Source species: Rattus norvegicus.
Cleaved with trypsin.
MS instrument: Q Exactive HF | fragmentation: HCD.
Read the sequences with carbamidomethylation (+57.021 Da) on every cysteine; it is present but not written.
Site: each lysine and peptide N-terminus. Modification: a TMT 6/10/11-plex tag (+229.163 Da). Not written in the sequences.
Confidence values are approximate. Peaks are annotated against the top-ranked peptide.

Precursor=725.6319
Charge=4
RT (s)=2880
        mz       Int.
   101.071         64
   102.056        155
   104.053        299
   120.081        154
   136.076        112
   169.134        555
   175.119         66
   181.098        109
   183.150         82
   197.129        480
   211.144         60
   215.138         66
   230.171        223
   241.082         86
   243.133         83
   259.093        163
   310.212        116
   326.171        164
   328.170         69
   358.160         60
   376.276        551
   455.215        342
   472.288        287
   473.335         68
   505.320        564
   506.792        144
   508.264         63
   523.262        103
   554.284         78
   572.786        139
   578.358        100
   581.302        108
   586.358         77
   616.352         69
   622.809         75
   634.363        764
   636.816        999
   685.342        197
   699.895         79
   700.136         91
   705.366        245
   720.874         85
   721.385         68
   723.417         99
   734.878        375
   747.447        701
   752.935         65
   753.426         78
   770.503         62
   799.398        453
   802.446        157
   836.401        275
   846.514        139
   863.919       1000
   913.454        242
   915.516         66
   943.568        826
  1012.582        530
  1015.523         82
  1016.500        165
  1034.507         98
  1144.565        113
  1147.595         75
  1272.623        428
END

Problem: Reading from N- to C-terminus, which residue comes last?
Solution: Lysine, K.

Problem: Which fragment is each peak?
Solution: 376.276 [y1], 505.320 [y2], 634.363 [y3], 747.447 [y4], 846.514 [y5], 943.568 [y6], 472.288 [y6(2+)], 586.358 [b3], 723.417 [b4], 1015.523 [b6], 508.264 [b6(2+)], 1144.565 [b7], 572.786 [b7(2+)], 1272.623 [b8], 636.816 [b8(2+)], 685.342 [b9(2+)], 734.878 [b10(2+)], 799.398 [b11(2+)], 863.919 [b12(2+)], 913.454 [b13(2+)], 616.352 [y3-H2O], 169.134 [internal PV-CO], 197.129 [internal PV], 215.138 [internal LE-CO], 241.082 [internal EE-H2O], 243.133 [internal LE], 259.093 [internal EE], 310.212 [internal PVL], 326.171 [internal PVE], 328.170 [internal VMP], 358.160 [internal VEE], 455.215 [internal PVEE], 554.284 [internal PVEEV], 101.071 [Q immonium], 102.056 [E immonium], 104.053 [M immonium], 136.076 [Y immonium], 230.171 [tag ion]

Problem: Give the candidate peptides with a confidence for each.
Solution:
- VWAHYEEQPVEEVMPVLEEK	99%

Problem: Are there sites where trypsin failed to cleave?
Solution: No.

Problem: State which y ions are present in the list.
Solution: y1, y2, y3, y4, y5 and y6.

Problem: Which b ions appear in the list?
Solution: b3, b4, b6, b7, b8, b9, b10, b11, b12 and b13.